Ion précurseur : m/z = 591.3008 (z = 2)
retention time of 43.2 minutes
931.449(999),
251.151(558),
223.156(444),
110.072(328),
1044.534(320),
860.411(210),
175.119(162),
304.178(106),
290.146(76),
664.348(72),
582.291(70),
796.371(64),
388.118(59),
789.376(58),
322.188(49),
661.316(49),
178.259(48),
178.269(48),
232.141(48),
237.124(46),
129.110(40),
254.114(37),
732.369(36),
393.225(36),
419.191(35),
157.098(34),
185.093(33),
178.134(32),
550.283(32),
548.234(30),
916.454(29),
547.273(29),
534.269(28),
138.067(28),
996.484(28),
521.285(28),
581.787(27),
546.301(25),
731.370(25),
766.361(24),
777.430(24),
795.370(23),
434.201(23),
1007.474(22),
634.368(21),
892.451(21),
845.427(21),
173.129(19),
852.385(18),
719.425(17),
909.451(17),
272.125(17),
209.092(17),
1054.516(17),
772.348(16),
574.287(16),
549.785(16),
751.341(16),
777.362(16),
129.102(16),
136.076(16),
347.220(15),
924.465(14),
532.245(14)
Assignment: HLAAQIEEDR, 99%
Mass error: +2.9 ppm
Matched intensity: 75%
Cleavages seen: 9 of 9
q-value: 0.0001
Protein's organism: Rhizobium etli
Observed mass: 1180.587 Da
Marked peaks: 175.119: y1, 290.146: y2, 419.191: y3, 548.234: y4, 661.316: y5, 789.376: y6, 860.411: y7, 931.449: y8, 1044.534: y9, 251.151: b2, 322.188: b3, 393.225: b4, 521.285: b5, 634.368: b6, 892.451: b8, 1007.474: b9, 772.348: y6-NH3, 304.178: b3-H2O, 223.156: a2, 582.291: p-H2O(2+), 110.072: imm(H)

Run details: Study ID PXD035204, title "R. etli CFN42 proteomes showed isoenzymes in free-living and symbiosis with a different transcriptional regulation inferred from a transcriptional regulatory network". The analysed material came from Rhizobium etli CFN 42. Cells lysed in urea/CHAPS, reduced, alkylated with IAA, ethanol-precipitated, lysines chemically acetylated, trypsin-digested, SDC removed; nano-LC-MS/MS on Orbitrap, MaxQuant label-free identification. Protease for the digest: trypsin. The fragmentation method was HCD, and the measurements were made on LTQ.